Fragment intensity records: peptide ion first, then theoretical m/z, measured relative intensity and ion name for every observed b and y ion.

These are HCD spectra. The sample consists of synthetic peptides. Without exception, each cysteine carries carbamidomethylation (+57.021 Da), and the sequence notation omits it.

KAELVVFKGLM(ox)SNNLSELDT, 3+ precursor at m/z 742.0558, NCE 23
120.066 234 y1
200.139 24 b2
235.092 534 y2
329.182 26 b3
348.177 139 y3
442.266 38 b4
458.287 11 b8++
477.219 43 y4
541.334 136 b5
543.340 27 b10++
564.251 62 y5
616.857 56 b11++
640.403 140 b6
660.373 15 b12++
677.335 8 y6
717.395 44 b13++
774.416 277 b14++
787.471 78 b7
830.958 524 b15++
874.474 295 b16++
915.566 18 b8
938.995 999 b17++
995.538 406 b18++
1053.051 190 b19++
1232.707 8 b11

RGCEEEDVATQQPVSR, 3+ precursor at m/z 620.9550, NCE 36
175.119 59 y1
214.130 7 b2
229.640 42 y4++
262.151 76 y2
316.626 10 b5++
361.219 37 y3
374.160 39 b3
381.148 23 b6++
438.661 28 b7++
458.272 547 y4
503.203 92 b4
574.238 29 b10++
586.331 229 y5
632.246 154 b5
714.389 171 y6
761.288 86 b6
815.437 250 y7
876.315 999 b7
886.474 178 y8
975.384 195 b8
985.543 9 y9
1046.421 139 b9
1147.468 23 b10
1275.527 10 b11

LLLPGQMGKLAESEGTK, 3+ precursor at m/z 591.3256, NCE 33
147.113 376 y1
227.175 552 b2
248.160 36 y2
305.182 84 y3
510.272 29 y10++
521.257 106 y5
575.792 41 y11++
639.822 73 y12++
650.299 74 y6
668.332 190 y13++
716.859 999 y14++
721.336 157 y7
762.908 72 b15++
773.401 269 y15++
834.420 154 y8
962.515 69 y9
1019.537 112 y10
1150.577 50 y11

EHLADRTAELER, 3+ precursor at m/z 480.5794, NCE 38
175.119 338 y1
209.126 7 y3++
226.119 25 b4++
267.109 259 b2
304.162 34 y2
380.193 41 b3
417.246 111 y3
437.741 326 y7++
447.725 15 b8++
495.254 82 y8++
530.773 636 y9++
546.288 78 y4
568.788 7 b10++
587.315 999 y10++
617.325 125 y5
655.844 19 y11++
718.373 142 y6
894.443 10 b8
1023.485 7 b9